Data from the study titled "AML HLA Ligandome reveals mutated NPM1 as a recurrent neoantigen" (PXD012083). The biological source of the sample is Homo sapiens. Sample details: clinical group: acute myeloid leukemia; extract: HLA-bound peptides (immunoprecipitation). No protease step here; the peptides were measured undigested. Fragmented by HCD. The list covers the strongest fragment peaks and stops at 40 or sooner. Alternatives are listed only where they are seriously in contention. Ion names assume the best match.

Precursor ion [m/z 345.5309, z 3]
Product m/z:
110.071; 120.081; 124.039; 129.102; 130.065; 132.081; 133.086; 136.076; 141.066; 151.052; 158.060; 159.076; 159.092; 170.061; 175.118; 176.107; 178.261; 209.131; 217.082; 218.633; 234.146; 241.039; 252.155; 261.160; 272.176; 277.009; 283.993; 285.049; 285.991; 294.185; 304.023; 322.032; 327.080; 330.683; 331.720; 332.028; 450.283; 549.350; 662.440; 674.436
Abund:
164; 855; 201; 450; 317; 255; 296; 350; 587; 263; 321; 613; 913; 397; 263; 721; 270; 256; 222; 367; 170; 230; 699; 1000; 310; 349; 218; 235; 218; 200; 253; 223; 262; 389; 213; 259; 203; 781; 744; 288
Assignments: immonium F = 120.081 | a(2) = 159.076 | immonium W = 159.092 | y(2) = 294.185 | y(5)^2 = 331.720 | y(3) = 450.283 | y(4) = 549.350 | y(5) = 662.440
Plausible peptides: {"GEWLVRKF": "secure, 99%"}
Modifications: none | Calculated mass: 1033.5709 Da | Backbone bonds with an ion: 4 of 7 | Protein match: Protein HTATIP2 (HTATIP2, Q9BUP3) | Precursor neutral mass: 1033.571 Da | Order not fixed by the main ion series: G1-W3, K7-F8